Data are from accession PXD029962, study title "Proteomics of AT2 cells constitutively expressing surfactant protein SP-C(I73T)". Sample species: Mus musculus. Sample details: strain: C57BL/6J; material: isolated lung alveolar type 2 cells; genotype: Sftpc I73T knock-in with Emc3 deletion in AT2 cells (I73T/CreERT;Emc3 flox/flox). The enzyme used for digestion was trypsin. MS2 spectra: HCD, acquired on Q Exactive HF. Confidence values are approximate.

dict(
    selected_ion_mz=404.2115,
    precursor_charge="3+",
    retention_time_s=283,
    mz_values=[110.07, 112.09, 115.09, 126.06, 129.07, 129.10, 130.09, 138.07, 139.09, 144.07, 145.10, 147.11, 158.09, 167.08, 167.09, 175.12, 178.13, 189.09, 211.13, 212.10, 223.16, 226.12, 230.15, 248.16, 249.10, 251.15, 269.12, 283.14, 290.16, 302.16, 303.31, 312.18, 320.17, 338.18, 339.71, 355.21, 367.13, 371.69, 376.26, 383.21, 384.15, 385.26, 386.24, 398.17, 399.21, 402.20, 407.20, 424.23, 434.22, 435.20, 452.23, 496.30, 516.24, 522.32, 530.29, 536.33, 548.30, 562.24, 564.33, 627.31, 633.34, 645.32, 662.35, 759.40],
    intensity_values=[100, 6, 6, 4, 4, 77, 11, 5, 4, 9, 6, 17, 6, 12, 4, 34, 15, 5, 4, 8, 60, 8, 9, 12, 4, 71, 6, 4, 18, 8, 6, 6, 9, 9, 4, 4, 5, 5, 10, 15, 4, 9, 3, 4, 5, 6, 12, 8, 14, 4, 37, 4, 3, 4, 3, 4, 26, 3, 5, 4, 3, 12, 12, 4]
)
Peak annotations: [(147.11, "y1 +K"), (248.16, "y2 +T"), (376.26, "y3 +K"), (548.30, "y5 +GD"), (662.35, "y6 +N"), (759.40, "y7 +P"), (251.15, "b2 +HI"), (338.18, "b3 +S"), (452.23, "b4 +N"), (129.10, "y1-H2O"), (130.09, "y1-NH3"), (230.15, "y2-H2O"), (530.29, "y5-H2O"), (371.69, "y7-NH3^2"), (320.17, "b3-H2O"), (434.22, "b4-H2O"), (435.20, "b4-NH3"), (223.16, "a2"), (424.23, "a4"), (212.10, "int(NP)"), (269.12, "int(PNG)"), (384.15, "int(PNGD)"), (402.20, "int(GDKT)"), (110.07, "imm H")]
Peptide call: HISNPNGDKTK
Conf.: confident, 99%
Mods: none
Calculated mass: 1209.6102 Da
Mass error: +2.0 ppm
Explained intensity: 65%
Cleavages seen: 8 of 10
From protein: Actin-related protein 2/3 complex subunit 2 (Arpc2, Q9CVB6)
Position in protein: 44-54
Taxon: Mus musculus
Neutral mass: 1209.613 Da